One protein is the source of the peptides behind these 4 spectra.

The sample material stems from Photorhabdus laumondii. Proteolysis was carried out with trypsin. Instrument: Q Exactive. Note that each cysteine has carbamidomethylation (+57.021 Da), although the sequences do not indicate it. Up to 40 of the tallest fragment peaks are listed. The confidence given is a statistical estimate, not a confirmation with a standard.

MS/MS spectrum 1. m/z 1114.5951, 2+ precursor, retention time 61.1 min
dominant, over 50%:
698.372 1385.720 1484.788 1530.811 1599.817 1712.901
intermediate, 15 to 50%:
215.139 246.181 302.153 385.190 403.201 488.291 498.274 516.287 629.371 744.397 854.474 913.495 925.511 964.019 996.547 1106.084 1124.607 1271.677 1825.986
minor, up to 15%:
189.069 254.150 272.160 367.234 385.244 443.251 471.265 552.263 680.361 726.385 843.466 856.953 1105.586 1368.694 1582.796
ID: MGITLLDVNFQAARPPEEVK (firm)
Annotation:
189.069 b2
215.139 int IT
246.181 y2
254.150 int GIT-H2O
272.160 int GIT
302.153 b3
385.190 b4-H2O
385.244 int GITL
403.201 b4
443.251 int TLLD
488.291 a5
498.274 b5-H2O
516.287 b5
552.263 int PPEEV
629.371 b6
680.361 y6-H2O
698.372 y6
726.385 b7-H2O
744.397 b7
843.466 b8
854.474 y7
856.953 y15^2+
913.495 y16^2+
925.511 y8
964.019 y17^2+
996.547 y9
1105.586 parent-H2O^2+
1106.084 parent-NH3^2+
1124.607 y10
1271.677 y11
1368.694 y12-NH3
1385.720 y12
1484.788 y13
1530.811 b14
1582.796 y14-NH3
1599.817 y14
1712.901 y15
1825.986 y16

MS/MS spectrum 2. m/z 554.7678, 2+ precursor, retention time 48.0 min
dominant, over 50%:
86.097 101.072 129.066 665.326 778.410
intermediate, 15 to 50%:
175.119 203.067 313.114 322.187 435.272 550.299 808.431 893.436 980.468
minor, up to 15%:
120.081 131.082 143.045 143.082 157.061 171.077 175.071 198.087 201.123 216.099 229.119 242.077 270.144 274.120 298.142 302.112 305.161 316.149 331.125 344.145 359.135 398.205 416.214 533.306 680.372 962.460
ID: GASDLDDLFR (firm)
Annotation:
86.097 L/I immonium
101.072 a2
120.081 F immonium
129.066 b2
175.071 int SD-CO
175.119 y1
198.087 b3-H2O
201.123 int DL-CO
203.067 int SD
216.099 b3
229.119 int DL
298.142 int SDL-H2O
305.161 y2-NH3
313.114 b4-H2O
316.149 int SDL
322.187 y2
331.125 b4
344.145 int DLD
435.272 y3
550.299 y4
665.326 y5
778.410 y6
893.436 y7
962.460 y8-H2O
980.468 y8
Looks chimeric with: DWGAFASISR, charge 2, m/z 555.27; its peaks: b2 302.112, b3 359.135, y5 533.306, y6 680.372, y8 808.431

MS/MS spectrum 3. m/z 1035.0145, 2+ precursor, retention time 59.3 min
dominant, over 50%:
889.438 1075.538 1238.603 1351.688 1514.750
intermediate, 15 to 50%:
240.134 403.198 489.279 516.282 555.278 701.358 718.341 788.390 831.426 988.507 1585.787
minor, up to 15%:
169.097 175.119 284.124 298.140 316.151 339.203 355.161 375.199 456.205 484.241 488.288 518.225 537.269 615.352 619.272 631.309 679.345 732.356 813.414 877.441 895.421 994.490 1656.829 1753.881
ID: VTDPAAYLYSVTSPDNSLR (firm)
Annotation:
169.097 int PA
175.119 y1
240.134 int PAA
284.124 int DPA
298.140 b3-H2O
316.151 b3
355.161 int DPAA
403.198 int PAAY
484.241 b5
489.279 y4
516.282 int PAAYL
537.269 b6-H2O
555.278 b6
679.345 int PAAYLY
701.358 y6
718.341 b7
788.390 y7
813.414 b8-H2O
831.426 b8
877.441 y16^2+
889.438 y8
988.507 y9
994.490 b9
1075.538 y10
1238.603 y11
1351.688 y12
1514.750 y13
1585.787 y14
1656.829 y15
1753.881 y16

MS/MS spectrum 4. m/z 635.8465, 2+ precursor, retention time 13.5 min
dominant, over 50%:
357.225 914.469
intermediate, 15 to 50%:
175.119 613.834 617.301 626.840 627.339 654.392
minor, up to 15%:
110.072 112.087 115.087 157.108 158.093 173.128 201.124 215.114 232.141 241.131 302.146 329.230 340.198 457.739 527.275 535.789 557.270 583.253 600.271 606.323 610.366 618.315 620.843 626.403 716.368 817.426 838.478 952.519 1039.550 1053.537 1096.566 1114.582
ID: VTRPTVPSNSGR (firm)
Annotation:
112.087 R-NH3 immonium
157.108 y1-H2O
158.093 y1-NH3
173.128 a2
175.119 y1
201.124 b2
215.114 y2-NH3
232.141 y2
302.146 y3-NH3
329.230 a3
340.198 b3-NH3
357.225 b3
457.739 y9^2+
527.275 y10-NH3^2+
535.789 y10^2+
600.271 y6-NH3
617.301 y6
626.403 a6
626.840 parent-H2O^2+
627.339 parent-NH3^2+
654.392 b6
716.368 y7
838.478 b8
914.469 y9
952.519 b9
1039.550 b10
1053.537 y10-NH3
1096.566 b11

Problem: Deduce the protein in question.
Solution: Protein HflK (hflK, A0A6L9JV87).

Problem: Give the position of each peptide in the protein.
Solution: GASDLDDLFR (35-44), VTDPAAYLYSVTSPDNSLR (159-177), MGITLLDVNFQAARPPEEVK (221-240), VTRPTVPSNSGR (376-387).

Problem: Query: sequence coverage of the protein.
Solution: Coverage 15% (61/406 residues).